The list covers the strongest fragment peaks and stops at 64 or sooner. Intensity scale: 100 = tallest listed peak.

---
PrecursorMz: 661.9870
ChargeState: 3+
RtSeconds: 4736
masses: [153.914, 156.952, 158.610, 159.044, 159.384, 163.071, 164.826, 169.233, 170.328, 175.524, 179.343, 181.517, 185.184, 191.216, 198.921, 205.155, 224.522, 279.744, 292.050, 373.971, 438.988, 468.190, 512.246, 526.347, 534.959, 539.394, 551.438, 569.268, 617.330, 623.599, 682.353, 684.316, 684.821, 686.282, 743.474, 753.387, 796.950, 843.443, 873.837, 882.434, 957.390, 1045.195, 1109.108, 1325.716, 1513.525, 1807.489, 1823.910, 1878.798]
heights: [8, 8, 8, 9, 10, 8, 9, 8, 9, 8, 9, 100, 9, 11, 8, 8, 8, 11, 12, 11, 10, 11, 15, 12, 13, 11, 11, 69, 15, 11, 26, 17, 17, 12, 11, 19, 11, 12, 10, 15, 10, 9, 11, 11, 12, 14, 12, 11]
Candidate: FDLLQPGAMEEAIGSYSR (prob. 90%)
Share of listed intensity explained: 28%
Backbone bonds with an ion: 6 of 17
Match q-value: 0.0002
Species: Chlamydomonas reinhardtii
Measured neutral mass: 1982.939 Da
Stretches of unproven order: F1-Q5, P6-E10, S15-R18
Labelled peaks:
  512.246 y4
  569.268 y5
  617.330 b5
  682.353 y6
  684.316 y13(2+)
  684.821 y13(2+) iso1
  753.387 y7
  882.434 y8

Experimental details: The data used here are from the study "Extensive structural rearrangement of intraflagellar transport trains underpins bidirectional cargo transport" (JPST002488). Biological source: Chlamydomonas reinhardtii. Sample conditions: strain: CC-4422 (dhc1b-3, mt+); genotype: dhc1b-3 temperature-sensitive dynein-2 heavy chain mutant; material: cilia; treatment: 34 °C for 10 hours, in situ DSSO cross-linking; medium: Tris-acetate-phosphate (TAP); extract: DSSO cross-linked peptides, size exclusion chromatography fraction; fraction: SEC C4. Peptides were produced with trypsin as the protease. Mass spectrometer: Orbitrap Eclipse.